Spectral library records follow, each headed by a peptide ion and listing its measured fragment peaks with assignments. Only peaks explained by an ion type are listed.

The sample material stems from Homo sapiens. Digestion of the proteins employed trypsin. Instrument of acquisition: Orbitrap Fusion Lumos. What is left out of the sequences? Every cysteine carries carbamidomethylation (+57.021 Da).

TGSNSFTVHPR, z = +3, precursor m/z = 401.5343
<pre>
110.0707; 46 (immonium H),
112.0861; 8 (immonium R-NH3),
120.0803; 48 (immonium F),
131.0810; 38 (a2),
145.0600; 12 (int GS),
158.0919; 10 (y1-NH3),
159.0758; 44 (b2),
174.0876; 10 (int SN-CO),
175.1184; 71 (y1),
202.0821; 24 (int SN),
205.1180; 15 (y3++),
255.1451; 12 (y2-NH3),
272.1712; 100 (y2),
305.1745; 12 (y5++),
409.2299; 59 (y3),
413.2219; 9 (y7-H2O++),
429.1672; 9 (b5-H2O),
508.2978; 35 (y4),
609.3462; 97 (y5),
756.4139; 44 (y6),
843.4460; 34 (y7)
</pre>
Conf.: high